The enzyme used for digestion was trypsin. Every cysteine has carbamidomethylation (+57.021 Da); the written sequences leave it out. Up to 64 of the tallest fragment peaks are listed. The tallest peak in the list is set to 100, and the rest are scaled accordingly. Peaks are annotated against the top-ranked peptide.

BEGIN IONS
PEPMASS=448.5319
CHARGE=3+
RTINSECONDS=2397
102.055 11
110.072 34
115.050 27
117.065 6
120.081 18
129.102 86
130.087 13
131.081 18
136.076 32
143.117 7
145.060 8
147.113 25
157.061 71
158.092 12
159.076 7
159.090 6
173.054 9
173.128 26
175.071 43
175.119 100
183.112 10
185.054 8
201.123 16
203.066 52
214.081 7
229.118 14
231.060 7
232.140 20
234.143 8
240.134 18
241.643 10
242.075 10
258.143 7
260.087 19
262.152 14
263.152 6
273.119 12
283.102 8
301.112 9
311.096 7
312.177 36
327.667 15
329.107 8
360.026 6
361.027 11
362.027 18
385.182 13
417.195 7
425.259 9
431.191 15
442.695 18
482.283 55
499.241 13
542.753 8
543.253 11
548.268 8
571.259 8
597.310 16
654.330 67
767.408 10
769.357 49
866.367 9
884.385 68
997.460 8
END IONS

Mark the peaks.
m/z 175.12: y(1)
m/z 312.18: y(2)
m/z 425.26: y(3)
m/z 482.28: y(4)
m/z 241.64: y(4)++
m/z 597.31: y(5)
m/z 654.33: y(6)
m/z 327.67: y(6)++
m/z 769.36: y(7)
m/z 385.18: y(7)++
m/z 884.39: y(8)
m/z 442.70: y(8)++
m/z 997.46: y(9)
m/z 499.24: y(9)++
m/z 542.75: y(10)++
m/z 571.26: y(11)++
m/z 203.07: b(2)
m/z 260.09: b(3)
m/z 158.09: y(1)-NH3
m/z 866.37: y(8)-H2O
m/z 185.05: b(2)-H2O
m/z 242.08: b(3)-H2O
m/z 329.11: b(4)-H2O
m/z 175.07: a(2)
m/z 117.07: internal-GS-CO
m/z 145.06: internal-GS
m/z 173.05: internal-DG
m/z 173.13: internal-SL-CO
m/z 183.11: internal-SL-H2O
m/z 201.12: internal-SL
m/z 229.12: internal-LD
m/z 231.06: internal-DD
m/z 240.13: internal-GSL-H2O
m/z 258.14: internal-GSL
m/z 110.07: Imm-H

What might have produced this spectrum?
SDGSLDDGDGIHR (0.99)

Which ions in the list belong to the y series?
y1, y2, y3, y4, y5, y6, y7, y8, y9, y10 and y11.

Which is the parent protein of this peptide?
Serine incorporator 1 (Serinc1, Q9QZI8), residues 361 to 373.

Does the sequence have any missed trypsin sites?
Missed cleavages: none.

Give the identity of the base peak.
The peak at m/z 175.119 comes from y(1), that is, the last residue (R), charge 1+.